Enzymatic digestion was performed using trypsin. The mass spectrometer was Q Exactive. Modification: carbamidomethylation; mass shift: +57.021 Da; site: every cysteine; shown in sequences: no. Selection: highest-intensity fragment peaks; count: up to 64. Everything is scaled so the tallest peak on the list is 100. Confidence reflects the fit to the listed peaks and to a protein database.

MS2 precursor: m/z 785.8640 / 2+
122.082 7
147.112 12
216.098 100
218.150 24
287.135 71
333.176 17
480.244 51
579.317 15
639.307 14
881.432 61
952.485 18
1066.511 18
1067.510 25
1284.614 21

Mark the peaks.
216.10 (b2); 287.14 (b3); 881.43 (y8); 480.24 (y4); 218.15 (y2); 952.49 (y9); 1066.51 (y10); 333.18 (y3); 579.32 (y5); 147.11 (y1)

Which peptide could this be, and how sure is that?
SQAAM(ox)NASNTVFDAK 99%

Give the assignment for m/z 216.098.
m/z 216.098: b2, the first 2 residues (SQ), charge 1+.

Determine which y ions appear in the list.
y1, y2, y3, y4, y5, y8, y9 and y10.

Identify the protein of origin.
Heat shock protein 70 (hsp70, B8C635, Thalassiosira pseudonana), residues 59 to 73.

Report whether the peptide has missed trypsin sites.
It has none.